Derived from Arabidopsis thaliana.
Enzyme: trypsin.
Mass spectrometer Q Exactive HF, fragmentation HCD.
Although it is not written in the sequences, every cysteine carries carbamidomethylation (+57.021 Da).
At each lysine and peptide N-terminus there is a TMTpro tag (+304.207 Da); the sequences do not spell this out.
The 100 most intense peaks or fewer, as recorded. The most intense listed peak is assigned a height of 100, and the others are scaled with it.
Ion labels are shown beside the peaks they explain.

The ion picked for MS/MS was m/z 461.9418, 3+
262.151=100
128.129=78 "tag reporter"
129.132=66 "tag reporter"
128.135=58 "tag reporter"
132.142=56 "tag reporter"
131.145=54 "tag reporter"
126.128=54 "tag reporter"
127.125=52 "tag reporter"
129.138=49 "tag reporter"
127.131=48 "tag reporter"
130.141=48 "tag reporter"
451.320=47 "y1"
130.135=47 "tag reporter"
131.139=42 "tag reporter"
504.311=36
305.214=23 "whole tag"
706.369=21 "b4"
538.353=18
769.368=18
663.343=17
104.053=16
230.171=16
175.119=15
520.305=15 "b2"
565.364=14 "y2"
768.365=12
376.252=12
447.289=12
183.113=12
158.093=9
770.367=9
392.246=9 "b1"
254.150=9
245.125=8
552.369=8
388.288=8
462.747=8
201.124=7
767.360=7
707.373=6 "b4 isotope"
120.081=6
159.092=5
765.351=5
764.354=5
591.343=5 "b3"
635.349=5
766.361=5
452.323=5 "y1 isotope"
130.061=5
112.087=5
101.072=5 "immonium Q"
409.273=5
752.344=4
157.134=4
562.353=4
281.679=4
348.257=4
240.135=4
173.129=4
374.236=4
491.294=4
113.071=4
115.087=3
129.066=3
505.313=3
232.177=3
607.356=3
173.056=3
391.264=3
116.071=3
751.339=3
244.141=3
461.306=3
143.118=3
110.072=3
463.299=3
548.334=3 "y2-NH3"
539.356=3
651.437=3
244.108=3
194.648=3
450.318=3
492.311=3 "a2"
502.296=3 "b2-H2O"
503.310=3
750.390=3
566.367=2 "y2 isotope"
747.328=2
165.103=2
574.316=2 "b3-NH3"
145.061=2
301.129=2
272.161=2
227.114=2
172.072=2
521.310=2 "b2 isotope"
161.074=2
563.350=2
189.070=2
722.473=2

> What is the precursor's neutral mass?
The value is 1382.804 Da, the product of (m/z − 1.00728) and 3.

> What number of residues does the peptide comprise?
7 residues.

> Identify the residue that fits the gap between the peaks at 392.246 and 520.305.
The interval measures 128.059 and matches glutamine (Q), residue mass 128.059.

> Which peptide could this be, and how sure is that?
SQADINK
Reliability: fairly high, 95%
Not ruled out: none

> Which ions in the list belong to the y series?
y1 and y2.

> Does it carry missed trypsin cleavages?
Zero.